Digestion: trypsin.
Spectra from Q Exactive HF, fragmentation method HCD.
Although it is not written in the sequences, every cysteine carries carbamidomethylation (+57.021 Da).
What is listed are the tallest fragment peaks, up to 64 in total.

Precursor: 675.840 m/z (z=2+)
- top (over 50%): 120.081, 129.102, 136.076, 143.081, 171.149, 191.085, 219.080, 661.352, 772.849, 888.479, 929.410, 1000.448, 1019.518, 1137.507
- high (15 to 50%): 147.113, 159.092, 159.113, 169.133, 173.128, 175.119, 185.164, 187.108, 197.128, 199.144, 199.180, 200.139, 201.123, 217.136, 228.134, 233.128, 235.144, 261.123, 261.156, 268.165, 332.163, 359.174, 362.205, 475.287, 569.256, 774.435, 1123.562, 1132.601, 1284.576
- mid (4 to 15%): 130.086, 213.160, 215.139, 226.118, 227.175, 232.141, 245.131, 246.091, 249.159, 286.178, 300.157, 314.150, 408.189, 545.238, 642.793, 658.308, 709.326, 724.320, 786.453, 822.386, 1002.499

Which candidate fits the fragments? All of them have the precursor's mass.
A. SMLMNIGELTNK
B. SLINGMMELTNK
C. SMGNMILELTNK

Best fit: A

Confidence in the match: firm
Interpreted peaks:
m/z 129.102: y1-H2O
m/z 130.086: y1-NH3
m/z 147.113: y1
m/z 191.085: a2
m/z 219.080: b2
m/z 261.156: y2
m/z 300.157: internal-IGE
m/z 314.150: b3-H2O
m/z 332.163: b3
m/z 359.174: internal-LMN
m/z 362.205: y3
m/z 475.287: y4
m/z 661.352: y6
m/z 774.435: y7
m/z 888.479: y8
m/z 1002.499: y9-NH3
m/z 1019.518: y9
m/z 1132.601: y10